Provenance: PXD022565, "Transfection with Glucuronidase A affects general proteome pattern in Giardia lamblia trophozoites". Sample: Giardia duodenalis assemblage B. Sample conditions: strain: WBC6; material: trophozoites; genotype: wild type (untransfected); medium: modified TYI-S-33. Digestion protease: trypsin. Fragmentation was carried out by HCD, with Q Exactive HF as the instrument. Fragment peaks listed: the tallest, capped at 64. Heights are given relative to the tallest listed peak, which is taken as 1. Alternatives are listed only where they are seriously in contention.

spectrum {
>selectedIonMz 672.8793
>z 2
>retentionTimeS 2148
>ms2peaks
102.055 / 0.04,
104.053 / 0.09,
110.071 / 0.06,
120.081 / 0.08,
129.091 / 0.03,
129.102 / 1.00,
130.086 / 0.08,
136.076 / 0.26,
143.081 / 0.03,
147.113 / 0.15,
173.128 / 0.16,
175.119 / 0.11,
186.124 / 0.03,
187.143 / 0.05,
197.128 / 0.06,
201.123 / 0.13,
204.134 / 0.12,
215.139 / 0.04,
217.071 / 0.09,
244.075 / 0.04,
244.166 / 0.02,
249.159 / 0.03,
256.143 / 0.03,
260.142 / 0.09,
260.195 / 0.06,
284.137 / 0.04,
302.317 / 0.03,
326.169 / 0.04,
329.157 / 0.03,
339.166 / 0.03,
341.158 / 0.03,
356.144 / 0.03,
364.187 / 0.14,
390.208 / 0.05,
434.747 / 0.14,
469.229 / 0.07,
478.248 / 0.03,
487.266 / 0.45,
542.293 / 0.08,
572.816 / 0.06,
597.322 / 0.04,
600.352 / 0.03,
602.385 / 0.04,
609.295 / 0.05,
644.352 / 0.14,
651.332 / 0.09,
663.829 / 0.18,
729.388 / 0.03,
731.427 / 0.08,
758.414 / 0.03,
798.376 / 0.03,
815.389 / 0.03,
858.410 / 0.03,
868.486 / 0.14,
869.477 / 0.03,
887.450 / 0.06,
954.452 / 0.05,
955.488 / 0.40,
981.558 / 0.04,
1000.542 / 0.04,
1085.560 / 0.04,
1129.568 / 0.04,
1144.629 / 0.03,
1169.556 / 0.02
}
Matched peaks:
| m/z | ion |
|---|---|
| 129.10 | y1-H2O |
| 136.08 | Imm-Y |
| 173.13 | a2 |
| 147.11 | y1 |
| 868.49 | y8 |
| 364.19 | b3 |
| 434.75 | y8++ |
| 201.12 | b2 |
| 130.09 | y1-NH3 |
| 731.43 | y7 |
| 260.20 | y2 |
| 572.82 | y10++ |
| 110.07 | Imm-H |
| 1085.56 | b10 |
| 102.06 | Imm-E |
| 981.56 | y9 |
| 602.39 | y6 |
| 1144.63 | y10 |
ID: SIYIHEASALLK
ID confidence: 0.99
Theoretical neutral mass: 1343.7449 Da | Mass error: -0.6 ppm | Intensity explained: 45% | Stretches of unproven order: S1-I2, A7-L10